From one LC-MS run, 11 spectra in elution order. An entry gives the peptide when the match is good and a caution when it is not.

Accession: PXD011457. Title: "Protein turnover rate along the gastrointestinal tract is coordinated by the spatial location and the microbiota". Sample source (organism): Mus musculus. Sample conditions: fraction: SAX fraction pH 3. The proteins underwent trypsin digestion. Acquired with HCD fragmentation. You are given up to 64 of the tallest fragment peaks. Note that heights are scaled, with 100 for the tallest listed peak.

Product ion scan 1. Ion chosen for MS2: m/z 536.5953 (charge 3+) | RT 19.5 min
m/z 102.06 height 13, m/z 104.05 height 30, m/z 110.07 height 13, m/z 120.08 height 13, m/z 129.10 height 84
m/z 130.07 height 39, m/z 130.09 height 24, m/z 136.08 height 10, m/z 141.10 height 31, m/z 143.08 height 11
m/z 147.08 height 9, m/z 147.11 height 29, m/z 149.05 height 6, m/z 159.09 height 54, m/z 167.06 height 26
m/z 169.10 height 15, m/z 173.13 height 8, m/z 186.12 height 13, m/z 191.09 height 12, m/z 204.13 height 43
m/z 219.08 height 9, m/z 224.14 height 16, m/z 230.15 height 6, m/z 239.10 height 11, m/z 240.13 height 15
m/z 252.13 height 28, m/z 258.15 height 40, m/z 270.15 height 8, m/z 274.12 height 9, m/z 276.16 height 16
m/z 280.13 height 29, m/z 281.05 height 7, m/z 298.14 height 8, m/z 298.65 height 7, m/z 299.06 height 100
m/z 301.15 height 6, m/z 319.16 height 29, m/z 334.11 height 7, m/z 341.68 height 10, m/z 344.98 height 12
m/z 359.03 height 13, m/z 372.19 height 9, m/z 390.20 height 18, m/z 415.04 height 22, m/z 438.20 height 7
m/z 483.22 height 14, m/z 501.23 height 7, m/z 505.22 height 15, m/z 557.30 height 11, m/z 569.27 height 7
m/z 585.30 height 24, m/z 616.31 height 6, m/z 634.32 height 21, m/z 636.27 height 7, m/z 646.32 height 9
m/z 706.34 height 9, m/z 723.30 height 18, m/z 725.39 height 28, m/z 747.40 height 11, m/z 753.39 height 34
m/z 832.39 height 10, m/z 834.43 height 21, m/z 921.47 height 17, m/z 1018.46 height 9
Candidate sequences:
  (+57.02)-EKADWSSLSRDEK (35%)
  EKAD(+57.02)WSSLSRDEK (15%)
  EK(+57.02)ADWSSLSRDEK (15%)
  anything else (35%)
Peak identities, assuming the first: {"147.11": "y1", "276.16": "y2", "634.32": "y5", "747.40": "y6", "834.43": "y7", "921.47": "y8", "501.23": "b4", "129.10": "y1-H2O", "130.09": "y1-NH3", "258.15": "y2-H2O", "616.31": "y5-H2O", "298.14": "b2-NH3", "483.22": "b4-H2O", "102.06": "imm. E", "159.09": "imm. W"}

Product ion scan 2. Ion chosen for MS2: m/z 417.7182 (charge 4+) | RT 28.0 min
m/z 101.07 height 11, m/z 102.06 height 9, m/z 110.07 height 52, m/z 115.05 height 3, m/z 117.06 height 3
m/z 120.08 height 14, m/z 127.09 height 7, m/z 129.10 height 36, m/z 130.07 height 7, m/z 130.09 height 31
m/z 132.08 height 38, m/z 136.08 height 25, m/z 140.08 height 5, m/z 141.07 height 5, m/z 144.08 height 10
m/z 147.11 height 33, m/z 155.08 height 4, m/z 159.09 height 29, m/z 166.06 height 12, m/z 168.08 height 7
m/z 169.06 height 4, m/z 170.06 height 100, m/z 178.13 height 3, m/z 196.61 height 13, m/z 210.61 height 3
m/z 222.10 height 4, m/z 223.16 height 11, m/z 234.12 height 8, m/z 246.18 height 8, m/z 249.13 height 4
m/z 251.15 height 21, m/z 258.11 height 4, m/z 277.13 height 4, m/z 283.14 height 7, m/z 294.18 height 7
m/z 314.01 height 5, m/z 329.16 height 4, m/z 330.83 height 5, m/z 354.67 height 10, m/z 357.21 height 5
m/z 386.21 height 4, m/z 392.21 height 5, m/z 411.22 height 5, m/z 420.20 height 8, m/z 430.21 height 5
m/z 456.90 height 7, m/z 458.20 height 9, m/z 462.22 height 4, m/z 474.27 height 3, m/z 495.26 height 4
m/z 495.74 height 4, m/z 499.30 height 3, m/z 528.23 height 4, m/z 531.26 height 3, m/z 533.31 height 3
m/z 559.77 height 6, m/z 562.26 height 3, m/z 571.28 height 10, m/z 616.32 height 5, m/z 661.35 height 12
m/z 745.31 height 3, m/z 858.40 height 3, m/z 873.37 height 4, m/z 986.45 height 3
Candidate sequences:
  WIHIEGRN(+0.98)ASEQVK (85%)
  anything else (15%)
Mods: deamidation on N8
Matched intensity: 40%
Protein: Ketohexokinase (Khk, P97328)
Organism: Mus musculus
Peak identities: {"147.11": "y1", "246.18": "y2", "661.35": "y6", "495.26": "y9^2", "559.77": "y10^2", "616.32": "y11^2", "411.22": "y11^3", "456.90": "y12^3", "129.10": "y1-H2O", "130.09": "y1-NH3", "357.21": "y3-NH3", "495.74": "b8-NH3^2", "531.26": "b9-NH3^2", "329.16": "GRN(+0.98) internal", "458.20": "EGRN(+0.98) internal", "101.07": "imm. Q", "102.06": "imm. E", "110.07": "imm. H", "159.09": "imm. W"}

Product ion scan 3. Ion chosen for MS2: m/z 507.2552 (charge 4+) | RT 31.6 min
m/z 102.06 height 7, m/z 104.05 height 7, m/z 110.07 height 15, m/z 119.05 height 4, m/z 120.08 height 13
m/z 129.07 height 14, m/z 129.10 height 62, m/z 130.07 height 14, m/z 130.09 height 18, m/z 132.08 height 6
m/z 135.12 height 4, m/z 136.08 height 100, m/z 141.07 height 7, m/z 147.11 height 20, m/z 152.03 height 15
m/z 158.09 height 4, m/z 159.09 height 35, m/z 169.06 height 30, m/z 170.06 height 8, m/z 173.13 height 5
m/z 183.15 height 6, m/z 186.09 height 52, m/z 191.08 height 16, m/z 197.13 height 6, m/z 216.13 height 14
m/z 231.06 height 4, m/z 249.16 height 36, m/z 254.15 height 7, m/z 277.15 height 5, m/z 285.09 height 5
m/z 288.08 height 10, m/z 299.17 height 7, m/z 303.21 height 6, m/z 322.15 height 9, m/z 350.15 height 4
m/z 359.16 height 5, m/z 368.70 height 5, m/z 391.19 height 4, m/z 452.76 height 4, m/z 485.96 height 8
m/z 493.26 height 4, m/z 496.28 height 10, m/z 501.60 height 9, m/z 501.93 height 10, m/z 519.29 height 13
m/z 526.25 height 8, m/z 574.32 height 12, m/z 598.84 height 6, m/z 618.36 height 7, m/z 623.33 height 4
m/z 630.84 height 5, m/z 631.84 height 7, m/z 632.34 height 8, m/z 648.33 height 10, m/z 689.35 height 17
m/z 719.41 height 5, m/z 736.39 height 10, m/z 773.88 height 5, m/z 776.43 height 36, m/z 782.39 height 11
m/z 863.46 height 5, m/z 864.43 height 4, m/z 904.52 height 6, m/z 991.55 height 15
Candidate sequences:
  GQLYWDDGVSKGTVSERK as its M+1 isotope (99%)
Mods: none
Matched intensity: 71%
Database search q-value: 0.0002
Protein: Sucrase-isomaltase, intestinal (Mgam2-ps, A0A571BDS5)
Organism: Mus musculus
Peak identities: {"147.11": "y1", "303.21": "y2", "519.29": "y4", "618.36": "y5", "719.41": "y6", "776.43": "y7", "904.52": "y8", "452.76": "y8^2", "991.55": "y9", "496.28": "y9^2", "574.32": "y11^2", "631.84": "y12^2", "689.35": "y13^2", "782.39": "y14^2", "186.09": "b2", "299.17": "b3", "129.10": "y1-H2O", "130.09": "y1-NH3", "623.33": "y12-NH3^2", "773.88": "y14-NH3^2", "169.06": "b2-NH3", "158.09": "a2", "216.13": "SK internal", "231.06": "DD internal", "249.16": "LY-CO internal", "277.15": "LY internal", "288.08": "DDG internal", "322.15": "YW-CO internal", "350.15": "YW internal", "359.16": "DGVS internal", "102.06": "imm. E", "136.08": "imm. Y", "159.09": "imm. W", "632.34": "y12^2 M+1"}

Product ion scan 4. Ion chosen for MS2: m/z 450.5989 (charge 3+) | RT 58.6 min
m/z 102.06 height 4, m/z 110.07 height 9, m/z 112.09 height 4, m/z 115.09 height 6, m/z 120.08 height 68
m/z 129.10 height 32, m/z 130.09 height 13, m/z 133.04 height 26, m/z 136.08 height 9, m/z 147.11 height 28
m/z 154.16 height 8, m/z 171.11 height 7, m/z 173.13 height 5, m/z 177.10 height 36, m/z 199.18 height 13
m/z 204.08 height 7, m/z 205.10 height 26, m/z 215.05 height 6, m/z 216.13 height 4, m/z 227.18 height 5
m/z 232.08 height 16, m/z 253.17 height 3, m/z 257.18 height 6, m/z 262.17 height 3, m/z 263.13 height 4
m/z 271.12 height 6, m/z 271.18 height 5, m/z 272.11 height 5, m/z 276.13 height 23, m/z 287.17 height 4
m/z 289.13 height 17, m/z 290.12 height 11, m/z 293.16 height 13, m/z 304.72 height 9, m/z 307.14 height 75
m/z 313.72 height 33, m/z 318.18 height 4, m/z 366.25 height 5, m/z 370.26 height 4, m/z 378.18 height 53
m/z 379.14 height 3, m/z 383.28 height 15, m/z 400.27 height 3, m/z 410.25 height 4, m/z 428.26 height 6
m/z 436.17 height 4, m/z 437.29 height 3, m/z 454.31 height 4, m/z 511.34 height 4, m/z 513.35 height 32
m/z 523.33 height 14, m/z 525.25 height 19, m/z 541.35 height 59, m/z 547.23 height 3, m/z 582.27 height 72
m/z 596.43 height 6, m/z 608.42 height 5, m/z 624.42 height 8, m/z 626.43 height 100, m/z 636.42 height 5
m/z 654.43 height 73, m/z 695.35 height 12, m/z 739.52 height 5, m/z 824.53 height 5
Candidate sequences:
  LLRASILGFAC(+57.02)K as its M+1 isotope (99%)
Mods: carbamidomethylation on C11
Matched intensity: 84%
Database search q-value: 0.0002
Protein: Glutamyl aminopeptidase (Enpep, P16406)
Organism: Mus musculus
Peak identities: {"147.11": "y1", "307.14": "y2", "378.18": "y3", "525.25": "y4", "263.13": "y4^2", "582.27": "y5", "695.35": "y6", "227.18": "b2", "383.28": "b3", "454.31": "b4", "541.35": "b5", "271.18": "b5^2", "654.43": "b6", "824.53": "b8", "129.10": "y1-H2O", "130.09": "y1-NH3", "289.13": "y2-H2O", "290.12": "y2-NH3", "366.25": "b3-NH3", "437.29": "b4-NH3", "523.33": "b5-H2O", "262.17": "b5-H2O^2", "636.42": "b6-H2O", "199.18": "a2", "513.35": "a5", "626.43": "a6", "171.11": "LG internal", "177.10": "GF-CO internal", "204.08": "AC(+57.02)-CO internal", "205.10": "GF internal", "232.08": "AC(+57.02) internal", "276.13": "GFA internal", "318.18": "LGF internal", "379.14": "FAC(+57.02) internal", "428.26": "LRAS internal", "436.17": "GFAC(+57.02) internal", "112.09": "imm. R-NH3", "120.08": "imm. F", "133.04": "imm. C(cam)"}

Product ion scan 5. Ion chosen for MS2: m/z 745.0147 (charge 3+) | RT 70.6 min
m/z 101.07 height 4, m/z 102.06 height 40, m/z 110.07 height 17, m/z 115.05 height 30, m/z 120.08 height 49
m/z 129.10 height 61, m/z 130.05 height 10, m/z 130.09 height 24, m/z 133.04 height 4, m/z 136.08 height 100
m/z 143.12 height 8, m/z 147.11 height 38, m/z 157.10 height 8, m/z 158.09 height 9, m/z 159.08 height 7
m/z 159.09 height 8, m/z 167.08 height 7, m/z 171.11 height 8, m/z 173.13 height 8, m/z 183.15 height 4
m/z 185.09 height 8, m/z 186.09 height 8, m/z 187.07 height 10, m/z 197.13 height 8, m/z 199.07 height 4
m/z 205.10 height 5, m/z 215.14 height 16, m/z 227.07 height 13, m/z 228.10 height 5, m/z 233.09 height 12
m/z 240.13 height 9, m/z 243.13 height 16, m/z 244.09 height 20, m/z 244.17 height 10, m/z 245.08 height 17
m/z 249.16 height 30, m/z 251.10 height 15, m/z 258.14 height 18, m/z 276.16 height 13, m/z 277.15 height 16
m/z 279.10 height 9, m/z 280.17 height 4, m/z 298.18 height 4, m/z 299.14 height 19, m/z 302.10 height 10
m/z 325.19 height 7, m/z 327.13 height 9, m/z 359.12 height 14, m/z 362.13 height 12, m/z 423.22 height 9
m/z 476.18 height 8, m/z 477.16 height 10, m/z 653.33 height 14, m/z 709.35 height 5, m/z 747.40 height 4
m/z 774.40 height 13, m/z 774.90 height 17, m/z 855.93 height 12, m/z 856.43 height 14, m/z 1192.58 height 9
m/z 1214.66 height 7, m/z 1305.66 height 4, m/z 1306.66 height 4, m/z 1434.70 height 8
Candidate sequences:
  GGEDYYLELC(+57.02)ERPVQFEK as its M+1 isotope (99%)
Mods: carbamidomethylation on C10
Matched intensity: 79%
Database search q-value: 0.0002
Protein: Regulator of MON1-CCZ1 complex (Rmc1, Q8VC42)
Organism: Mus musculus
Peak identities: {"147.11": "y1", "276.16": "y2", "423.22": "y3", "747.40": "y6", "1192.58": "y9", "1305.66": "y10", "653.33": "y10^2", "1434.70": "y11", "774.40": "y12^2", "855.93": "y13^2", "115.05": "b2", "244.09": "b3", "359.12": "b4", "129.10": "y1-H2O", "130.09": "y1-NH3", "258.14": "y2-H2O", "159.08": "GE-CO internal", "187.07": "GE internal", "197.13": "PV internal", "215.14": "LE-CO internal", "227.07": "ED-H2O internal", "243.13": "LE internal", "245.08": "ED internal", "249.16": "YL-CO internal", "251.10": "DY-CO internal", "277.15": "YL internal", "279.10": "DY internal", "299.14": "YY-CO internal", "302.10": "GED internal", "325.19": "PVQ internal", "327.13": "YY internal", "101.07": "imm. Q", "102.06": "imm. E", "120.08": "imm. F", "133.04": "imm. C(cam)", "136.08": "imm. Y", "774.90": "y12^2 M+1", "856.43": "y13^2 M+1", "1306.66": "y10 M+1"}

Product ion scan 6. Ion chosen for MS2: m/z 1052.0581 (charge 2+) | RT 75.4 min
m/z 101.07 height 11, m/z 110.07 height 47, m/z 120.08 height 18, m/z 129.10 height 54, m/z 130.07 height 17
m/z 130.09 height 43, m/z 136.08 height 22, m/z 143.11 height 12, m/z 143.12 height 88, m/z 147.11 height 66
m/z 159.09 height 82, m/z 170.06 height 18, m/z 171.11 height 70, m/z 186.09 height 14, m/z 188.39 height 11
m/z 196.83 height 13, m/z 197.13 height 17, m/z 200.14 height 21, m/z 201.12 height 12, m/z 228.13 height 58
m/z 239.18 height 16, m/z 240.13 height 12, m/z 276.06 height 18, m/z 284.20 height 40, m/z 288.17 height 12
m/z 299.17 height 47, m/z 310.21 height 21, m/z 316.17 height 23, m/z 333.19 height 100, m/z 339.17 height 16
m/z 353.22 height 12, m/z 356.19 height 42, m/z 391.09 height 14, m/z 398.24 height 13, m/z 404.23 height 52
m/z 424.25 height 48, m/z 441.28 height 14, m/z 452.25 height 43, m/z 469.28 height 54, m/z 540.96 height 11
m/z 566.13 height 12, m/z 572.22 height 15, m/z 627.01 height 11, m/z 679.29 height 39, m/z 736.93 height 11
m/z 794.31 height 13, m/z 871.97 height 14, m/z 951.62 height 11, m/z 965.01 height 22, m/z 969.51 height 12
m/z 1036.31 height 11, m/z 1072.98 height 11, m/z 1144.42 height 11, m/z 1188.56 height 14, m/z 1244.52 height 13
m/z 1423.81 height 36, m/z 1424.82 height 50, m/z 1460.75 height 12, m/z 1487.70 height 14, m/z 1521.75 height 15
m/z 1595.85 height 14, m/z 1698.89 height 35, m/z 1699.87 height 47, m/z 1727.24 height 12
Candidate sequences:
  GLLNAIVIRETKDC(+57.02)DAWK as its M+1 isotope (99%)
Mods: carbamidomethylation on C14
Matched intensity: 58%
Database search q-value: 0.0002
Protein: Ornithine aminotransferase, mitochondrial (Oat, P29758)
Organism: Mus musculus
Peak identities: {"147.11": "y1", "333.19": "y2", "404.23": "y3", "679.29": "y5", "794.31": "y6", "171.11": "b2", "284.20": "b3", "398.24": "b4", "469.28": "b5", "1698.89": "b15", "129.10": "y1-H2O", "130.09": "y1-NH3", "316.17": "y2-NH3", "452.25": "b5-NH3", "969.51": "b17-H2O^2", "143.12": "a2", "441.28": "a5", "186.09": "NA internal", "200.14": "LN-CO internal", "228.13": "LN internal", "276.06": "DC(+57.02) internal", "299.17": "LNA internal", "391.09": "DC(+57.02)D internal", "159.09": "imm. W"}

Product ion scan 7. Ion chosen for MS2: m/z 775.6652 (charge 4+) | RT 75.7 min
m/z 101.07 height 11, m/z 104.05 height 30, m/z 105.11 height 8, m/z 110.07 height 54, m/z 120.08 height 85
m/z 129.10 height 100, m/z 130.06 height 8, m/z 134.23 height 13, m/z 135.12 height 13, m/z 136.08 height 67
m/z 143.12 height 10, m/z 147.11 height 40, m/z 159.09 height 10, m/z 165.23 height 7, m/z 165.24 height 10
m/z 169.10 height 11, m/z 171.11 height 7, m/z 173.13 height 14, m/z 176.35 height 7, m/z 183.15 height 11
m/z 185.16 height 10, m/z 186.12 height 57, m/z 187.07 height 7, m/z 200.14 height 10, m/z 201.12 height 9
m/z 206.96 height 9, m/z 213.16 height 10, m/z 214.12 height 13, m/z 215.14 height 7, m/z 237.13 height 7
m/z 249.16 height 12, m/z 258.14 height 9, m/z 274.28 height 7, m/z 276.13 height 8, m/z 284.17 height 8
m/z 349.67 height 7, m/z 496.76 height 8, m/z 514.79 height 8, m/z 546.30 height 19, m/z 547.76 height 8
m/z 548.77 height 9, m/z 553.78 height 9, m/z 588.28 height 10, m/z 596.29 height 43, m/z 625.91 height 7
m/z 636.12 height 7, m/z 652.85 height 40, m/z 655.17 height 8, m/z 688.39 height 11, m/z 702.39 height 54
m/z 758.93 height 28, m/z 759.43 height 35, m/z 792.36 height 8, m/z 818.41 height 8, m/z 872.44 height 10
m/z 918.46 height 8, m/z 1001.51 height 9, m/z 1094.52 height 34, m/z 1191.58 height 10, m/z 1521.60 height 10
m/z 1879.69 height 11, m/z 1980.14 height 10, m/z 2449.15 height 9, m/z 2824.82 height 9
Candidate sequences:
  NVVHELRITNQVIYLNPPIEEC(+57.02)RYK as its M+2 isotope (90%)
Mods: carbamidomethylation on C22
Matched intensity: 52%
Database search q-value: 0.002
Protein: Cytoplasmic dynein 1 heavy chain 1 (Dync1h1, Q9JHU4)
Organism: Mus musculus
Peak identities: {"147.11": "y1", "1094.52": "y8", "547.76": "y8^2", "1191.58": "y9", "596.29": "y9^2", "214.12": "b2", "652.85": "b11^2", "702.39": "b12^2", "758.93": "b13^2", "129.10": "y1-H2O", "186.12": "a2", "101.07": "imm. Q", "110.07": "imm. H", "136.08": "imm. Y", "759.43": "b13^2 M+1"}

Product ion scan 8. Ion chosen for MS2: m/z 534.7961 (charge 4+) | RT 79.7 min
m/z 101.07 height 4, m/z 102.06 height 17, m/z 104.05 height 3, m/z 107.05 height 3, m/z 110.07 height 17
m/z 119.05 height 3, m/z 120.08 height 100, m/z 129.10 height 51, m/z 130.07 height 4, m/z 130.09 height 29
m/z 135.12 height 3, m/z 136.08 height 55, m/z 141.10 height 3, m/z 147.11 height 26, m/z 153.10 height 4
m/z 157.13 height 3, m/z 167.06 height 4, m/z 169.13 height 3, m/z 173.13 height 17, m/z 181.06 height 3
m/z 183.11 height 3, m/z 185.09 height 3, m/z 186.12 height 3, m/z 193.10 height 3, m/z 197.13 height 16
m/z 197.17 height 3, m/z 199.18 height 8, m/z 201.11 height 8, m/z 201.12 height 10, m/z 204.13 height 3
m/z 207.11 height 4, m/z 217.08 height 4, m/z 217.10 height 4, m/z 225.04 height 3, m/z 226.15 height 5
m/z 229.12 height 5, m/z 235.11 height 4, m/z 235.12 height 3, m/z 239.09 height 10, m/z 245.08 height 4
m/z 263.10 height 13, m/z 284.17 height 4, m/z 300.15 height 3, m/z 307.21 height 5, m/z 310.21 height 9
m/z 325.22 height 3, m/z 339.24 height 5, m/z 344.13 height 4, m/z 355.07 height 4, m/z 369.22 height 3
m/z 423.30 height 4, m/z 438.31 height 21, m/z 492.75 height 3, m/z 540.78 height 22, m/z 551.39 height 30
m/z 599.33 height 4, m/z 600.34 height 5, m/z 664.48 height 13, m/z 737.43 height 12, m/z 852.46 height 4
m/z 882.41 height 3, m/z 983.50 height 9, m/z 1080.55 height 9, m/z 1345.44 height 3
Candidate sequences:
  KPVIIIFDEPMDIRSAYK as its M+1 isotope (99%)
Mods: none
Matched intensity: 76%
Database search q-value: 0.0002
Peak identities: {"147.11": "y1", "737.43": "y6", "369.22": "y6^2", "852.46": "y7", "983.50": "y8", "1080.55": "y9", "540.78": "y9^2", "226.15": "b2", "325.22": "b3", "438.31": "b4", "551.39": "b5", "664.48": "b6", "129.10": "y1-H2O", "130.09": "y1-NH3", "307.21": "b3-H2O", "169.13": "PV-CO internal", "197.13": "PV internal", "201.12": "DI-CO internal", "207.11": "AY-CO internal", "217.08": "DE-CO internal", "229.12": "DI internal", "235.11": "AY internal", "245.08": "DE internal", "263.10": "FD internal", "310.21": "PVI internal", "344.13": "PMD internal", "423.30": "PVII internal", "102.06": "imm. E", "104.05": "imm. M", "120.08": "imm. F", "136.08": "imm. Y"}

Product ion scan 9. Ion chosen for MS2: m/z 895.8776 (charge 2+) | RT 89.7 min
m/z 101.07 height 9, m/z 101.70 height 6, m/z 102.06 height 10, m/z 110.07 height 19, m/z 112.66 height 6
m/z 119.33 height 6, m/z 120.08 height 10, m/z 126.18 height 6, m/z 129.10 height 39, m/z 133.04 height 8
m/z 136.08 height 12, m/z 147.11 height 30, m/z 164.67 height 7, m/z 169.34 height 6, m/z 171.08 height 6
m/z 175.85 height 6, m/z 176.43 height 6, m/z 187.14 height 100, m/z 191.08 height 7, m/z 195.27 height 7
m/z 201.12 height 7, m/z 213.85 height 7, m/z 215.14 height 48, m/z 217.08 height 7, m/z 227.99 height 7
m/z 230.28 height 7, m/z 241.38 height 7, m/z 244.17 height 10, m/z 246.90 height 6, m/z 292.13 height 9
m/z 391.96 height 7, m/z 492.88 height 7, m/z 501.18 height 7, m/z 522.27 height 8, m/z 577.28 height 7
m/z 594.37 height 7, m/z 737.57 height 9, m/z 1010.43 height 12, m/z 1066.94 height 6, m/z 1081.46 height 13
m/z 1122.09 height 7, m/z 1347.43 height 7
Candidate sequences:
  TLESMM(+15.99)AC(+57.02)C(+57.02)LSDEVK as its M+1 isotope (45%)
  TLESM(+15.99)MAC(+57.02)C(+57.02)LSDEVK as its M+1 isotope (35%)
  anything else (20%)
Protein: Guanine nucleotide-binding protein subunit alpha-11 (Gna11, P21278)
Organism: Mus musculus
Peak identities, assuming the first: {"147.11": "y1", "577.28": "y5", "1010.43": "y8", "1081.46": "y9", "215.14": "b2", "129.10": "y1-H2O", "187.14": "a2", "201.12": "LS internal", "217.08": "ES internal", "102.06": "imm. E", "133.04": "imm. C(cam)"}

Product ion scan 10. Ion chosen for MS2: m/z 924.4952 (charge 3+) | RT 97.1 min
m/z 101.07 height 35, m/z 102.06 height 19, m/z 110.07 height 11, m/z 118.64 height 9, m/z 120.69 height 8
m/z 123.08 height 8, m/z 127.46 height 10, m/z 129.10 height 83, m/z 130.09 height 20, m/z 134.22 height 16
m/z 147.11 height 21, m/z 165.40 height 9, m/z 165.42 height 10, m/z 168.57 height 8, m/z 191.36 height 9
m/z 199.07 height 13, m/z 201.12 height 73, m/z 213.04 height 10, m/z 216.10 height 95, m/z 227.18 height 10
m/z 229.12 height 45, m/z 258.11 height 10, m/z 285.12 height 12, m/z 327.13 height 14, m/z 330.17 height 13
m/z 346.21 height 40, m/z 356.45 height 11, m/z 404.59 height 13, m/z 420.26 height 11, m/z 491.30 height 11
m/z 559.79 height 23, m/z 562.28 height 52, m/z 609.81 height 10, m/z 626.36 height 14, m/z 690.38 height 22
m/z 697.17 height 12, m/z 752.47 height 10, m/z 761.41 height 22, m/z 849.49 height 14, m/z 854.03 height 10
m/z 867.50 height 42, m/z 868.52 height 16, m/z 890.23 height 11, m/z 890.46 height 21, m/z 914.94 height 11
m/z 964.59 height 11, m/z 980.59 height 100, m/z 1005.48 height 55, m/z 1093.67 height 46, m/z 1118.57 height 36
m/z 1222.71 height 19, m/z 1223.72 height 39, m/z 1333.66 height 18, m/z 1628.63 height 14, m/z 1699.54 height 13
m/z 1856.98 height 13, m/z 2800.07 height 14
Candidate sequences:
  EVAGLRQLLLESQSQLDEAKSEAQK as its M+1 isotope (99%)
Mods: none
Matched intensity: 74%
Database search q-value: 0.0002
Protein: Ribosome-binding protein 1 (Rrbp1, Q99PL5)
Organism: Mus musculus
Peak identities: {"147.11": "y1", "346.21": "y3", "562.28": "y5", "690.38": "y6", "761.41": "y7", "890.46": "y8", "1005.48": "y9", "1118.57": "y10", "559.79": "y10^2", "1333.66": "y12", "229.12": "b2", "626.36": "b6", "867.50": "b8", "980.59": "b9", "1093.67": "b10", "1222.71": "b11", "129.10": "y1-H2O", "130.09": "y1-NH3", "849.49": "b8-H2O", "102.06": "a1", "201.12": "a2", "216.10": "SQ internal", "227.18": "LL internal", "330.17": "LES internal", "101.07": "imm. Q", "1223.72": "b11 M+1"}

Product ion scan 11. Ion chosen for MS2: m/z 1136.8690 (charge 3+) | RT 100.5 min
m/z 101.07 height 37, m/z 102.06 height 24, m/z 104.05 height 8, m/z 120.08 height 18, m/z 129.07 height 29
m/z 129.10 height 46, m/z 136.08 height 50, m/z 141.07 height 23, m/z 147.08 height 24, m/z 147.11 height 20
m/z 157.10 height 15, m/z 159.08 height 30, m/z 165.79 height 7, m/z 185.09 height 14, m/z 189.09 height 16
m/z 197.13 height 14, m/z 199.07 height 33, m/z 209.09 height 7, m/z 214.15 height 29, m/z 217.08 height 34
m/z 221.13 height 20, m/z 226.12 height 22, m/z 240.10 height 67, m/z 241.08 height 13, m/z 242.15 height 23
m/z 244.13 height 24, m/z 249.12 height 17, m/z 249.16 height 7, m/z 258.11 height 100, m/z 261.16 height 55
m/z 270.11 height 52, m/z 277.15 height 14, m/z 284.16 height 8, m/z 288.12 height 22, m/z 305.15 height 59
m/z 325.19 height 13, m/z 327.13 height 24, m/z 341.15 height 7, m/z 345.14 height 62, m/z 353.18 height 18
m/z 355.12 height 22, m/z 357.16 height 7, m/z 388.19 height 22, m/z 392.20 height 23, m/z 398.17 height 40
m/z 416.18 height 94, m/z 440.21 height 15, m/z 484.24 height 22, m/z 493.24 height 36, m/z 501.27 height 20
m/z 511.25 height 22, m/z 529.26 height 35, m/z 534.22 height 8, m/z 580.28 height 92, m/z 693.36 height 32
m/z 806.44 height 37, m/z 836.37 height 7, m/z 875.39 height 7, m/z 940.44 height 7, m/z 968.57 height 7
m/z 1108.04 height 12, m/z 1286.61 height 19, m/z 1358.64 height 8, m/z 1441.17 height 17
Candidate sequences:
  ASEQIYGSPSSSPYEC(+57.02)LRQSC(+57.02)TILISTMNK as its M+1 isotope (90%)
Mods: carbamidomethylation on C16 and carbamidomethylation on C21
Matched intensity: 77%
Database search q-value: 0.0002
Protein: Dynactin subunit 1 (Dctn1, O08788)
Organism: Mus musculus
Peak identities: {"147.11": "y1", "261.16": "y2", "392.20": "y3", "493.24": "y4", "580.28": "y5", "693.36": "y6", "806.44": "y7", "1286.61": "y22^2", "1358.64": "y24^2", "159.08": "b2", "288.12": "b3", "416.18": "b4", "529.26": "b5", "836.37": "b8", "129.10": "y1-H2O", "244.13": "y2-NH3", "141.07": "b2-H2O", "270.11": "b3-H2O", "398.17": "b4-H2O", "511.25": "b5-H2O", "388.19": "a4", "501.27": "a5", "157.10": "SP-CO internal", "185.09": "SP internal", "189.09": "ST internal", "199.07": "SE-H2O internal", "214.15": "QI-CO internal", "217.08": "SE internal", "240.10": "EQ-H2O internal", "242.15": "QI internal", "249.16": "IY-CO internal", "258.11": "EQ internal", "277.15": "IY internal", "327.13": "SEQ-H2O internal", "345.14": "SEQ internal", "101.07": "imm. Q", "102.06": "imm. E", "104.05": "imm. M", "136.08": "imm. Y"}